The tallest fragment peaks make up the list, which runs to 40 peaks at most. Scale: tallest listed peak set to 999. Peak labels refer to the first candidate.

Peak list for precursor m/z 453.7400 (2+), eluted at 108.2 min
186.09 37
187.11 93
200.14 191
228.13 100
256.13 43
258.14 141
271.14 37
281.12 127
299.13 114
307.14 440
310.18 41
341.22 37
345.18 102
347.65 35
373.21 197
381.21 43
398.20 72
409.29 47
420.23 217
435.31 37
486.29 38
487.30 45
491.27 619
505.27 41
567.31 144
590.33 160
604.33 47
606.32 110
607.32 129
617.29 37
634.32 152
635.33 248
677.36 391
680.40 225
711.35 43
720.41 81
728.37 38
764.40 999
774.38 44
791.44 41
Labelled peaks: y2 307.14, y3 420.23, y4 491.27, y5 590.33, y6 677.36, y7 764.40, b3-H2O 299.13, b4-H2O 398.20, SV internal 187.11, SVA internal 258.14, SSVA internal 345.18
Rank 1: (carb)-VSSVALC(cam)K [99%]
Molecular formula: C37H67N11O13S
Error: +1.5 ppm
Explained intensity: 58%
Observed mass: 905.465 Da
Order not fixed by the main ion series: C7-K8

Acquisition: The sample comes from Homo sapiens. Cleavage enzyme: trypsin. Tandem mass spectra were obtained by HCD.